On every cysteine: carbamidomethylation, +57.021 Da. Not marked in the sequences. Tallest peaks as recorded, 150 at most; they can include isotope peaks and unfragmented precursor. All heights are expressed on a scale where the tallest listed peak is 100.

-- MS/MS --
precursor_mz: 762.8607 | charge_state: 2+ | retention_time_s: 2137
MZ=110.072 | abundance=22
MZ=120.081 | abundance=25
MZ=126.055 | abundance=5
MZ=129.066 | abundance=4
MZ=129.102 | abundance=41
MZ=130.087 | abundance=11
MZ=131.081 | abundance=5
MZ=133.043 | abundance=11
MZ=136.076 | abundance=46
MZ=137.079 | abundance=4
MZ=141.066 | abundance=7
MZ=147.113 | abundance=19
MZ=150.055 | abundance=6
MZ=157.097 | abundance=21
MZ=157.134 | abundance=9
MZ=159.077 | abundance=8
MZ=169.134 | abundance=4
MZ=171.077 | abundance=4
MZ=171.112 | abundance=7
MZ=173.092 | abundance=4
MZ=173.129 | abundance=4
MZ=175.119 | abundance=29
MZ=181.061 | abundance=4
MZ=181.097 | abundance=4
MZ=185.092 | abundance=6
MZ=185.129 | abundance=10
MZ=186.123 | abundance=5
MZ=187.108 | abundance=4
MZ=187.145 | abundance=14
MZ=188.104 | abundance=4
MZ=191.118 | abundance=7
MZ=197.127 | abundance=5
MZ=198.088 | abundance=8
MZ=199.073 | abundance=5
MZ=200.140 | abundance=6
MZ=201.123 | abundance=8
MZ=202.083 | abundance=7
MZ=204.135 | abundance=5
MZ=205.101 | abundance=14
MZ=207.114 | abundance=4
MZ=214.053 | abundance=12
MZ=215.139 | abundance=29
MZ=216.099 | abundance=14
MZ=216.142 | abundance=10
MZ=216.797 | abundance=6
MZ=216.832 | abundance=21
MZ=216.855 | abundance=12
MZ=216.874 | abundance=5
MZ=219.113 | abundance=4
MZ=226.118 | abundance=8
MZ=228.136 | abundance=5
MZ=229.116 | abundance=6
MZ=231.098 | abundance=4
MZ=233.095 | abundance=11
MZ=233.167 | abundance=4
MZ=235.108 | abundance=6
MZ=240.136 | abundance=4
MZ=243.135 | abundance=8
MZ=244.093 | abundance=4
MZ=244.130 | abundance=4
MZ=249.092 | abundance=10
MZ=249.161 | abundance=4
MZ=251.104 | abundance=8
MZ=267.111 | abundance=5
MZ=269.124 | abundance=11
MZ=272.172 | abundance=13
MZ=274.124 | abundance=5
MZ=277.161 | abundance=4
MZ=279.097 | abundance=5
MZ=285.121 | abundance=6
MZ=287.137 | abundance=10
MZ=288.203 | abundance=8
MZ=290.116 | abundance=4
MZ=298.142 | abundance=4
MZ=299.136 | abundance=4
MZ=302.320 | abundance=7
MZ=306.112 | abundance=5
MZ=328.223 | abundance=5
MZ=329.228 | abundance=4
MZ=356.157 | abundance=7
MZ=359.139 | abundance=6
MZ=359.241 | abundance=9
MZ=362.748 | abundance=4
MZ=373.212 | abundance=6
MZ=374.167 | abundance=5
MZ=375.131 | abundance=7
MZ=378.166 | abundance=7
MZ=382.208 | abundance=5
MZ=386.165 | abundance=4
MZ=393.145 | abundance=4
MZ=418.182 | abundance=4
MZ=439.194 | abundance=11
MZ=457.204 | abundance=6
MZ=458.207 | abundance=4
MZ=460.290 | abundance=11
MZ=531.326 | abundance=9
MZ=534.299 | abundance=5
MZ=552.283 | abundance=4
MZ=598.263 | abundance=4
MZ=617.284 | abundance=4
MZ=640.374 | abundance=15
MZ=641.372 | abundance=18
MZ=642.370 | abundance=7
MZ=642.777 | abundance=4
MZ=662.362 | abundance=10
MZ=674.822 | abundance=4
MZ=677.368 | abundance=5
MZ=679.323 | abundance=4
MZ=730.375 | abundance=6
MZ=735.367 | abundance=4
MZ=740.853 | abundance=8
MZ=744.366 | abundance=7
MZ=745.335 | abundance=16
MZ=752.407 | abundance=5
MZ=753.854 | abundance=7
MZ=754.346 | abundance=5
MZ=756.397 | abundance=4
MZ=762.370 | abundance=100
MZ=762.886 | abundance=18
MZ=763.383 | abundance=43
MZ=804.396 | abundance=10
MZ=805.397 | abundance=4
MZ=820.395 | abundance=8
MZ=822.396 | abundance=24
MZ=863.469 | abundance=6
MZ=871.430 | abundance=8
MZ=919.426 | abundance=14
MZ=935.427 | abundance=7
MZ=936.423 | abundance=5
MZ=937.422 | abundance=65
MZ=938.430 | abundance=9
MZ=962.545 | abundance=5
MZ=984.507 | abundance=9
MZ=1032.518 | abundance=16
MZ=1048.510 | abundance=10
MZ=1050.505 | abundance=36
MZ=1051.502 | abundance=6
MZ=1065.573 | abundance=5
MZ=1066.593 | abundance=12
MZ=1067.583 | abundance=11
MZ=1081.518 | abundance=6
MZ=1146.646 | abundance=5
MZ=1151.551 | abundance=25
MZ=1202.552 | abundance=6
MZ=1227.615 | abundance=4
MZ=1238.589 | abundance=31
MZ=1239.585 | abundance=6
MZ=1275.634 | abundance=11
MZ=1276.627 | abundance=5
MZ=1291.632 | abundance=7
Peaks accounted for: {"175.119": "y1 +R", "288.203": "y2 +L", "359.241": "y3 +A", "460.290": "y4 +T", "531.326": "y5 +A", "662.362": "y6 +M", "822.396": "y7 +C", "937.422": "y8 +D", "1050.505": "y9 +I", "1151.551": "y10 +T", "1238.589": "y11 +S", "159.077": "b2 +AS", "287.137": "b3 +Q", "374.167": "b4 +S", "804.396": "y7-H2O", "674.822": "y12-H2O(2+)", "141.066": "b2-H2O", "269.124": "b3-H2O", "356.157": "b4-H2O", "457.204": "b5-H2O", "131.081": "a2", "753.854": "precursor-H2O(2+)", "754.346": "precursor-NH3(2+)", "226.118": "internal ATA-H2O", "244.130": "internal ATA", "133.043": "immonium C(cam)", "458.207": "b5-H2O+i", "805.397": "y7-H2O+i", "938.430": "y8+i", "1051.502": "y9+i", "1239.585": "y11+i"}
Match: ASQSTIDCMATALR (confidence 99%)
Matched intensity: 26% | Cleavages seen: 12 of 13 | From protein: Protein 21.1 (QR46_1933, A0A132NVE4) | Observed mass: 1523.707 Da | Order not shown by the fragments: A1-S2

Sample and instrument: Derived from Giardia duodenalis assemblage B. Recorded for this sample: strain: WBC6; material: trophozoites; genotype: wild type (untransfected); medium: modified TYI-S-33. The digest was prepared with trypsin. Fragment spectra were generated by HCD and measured on Q Exactive HF.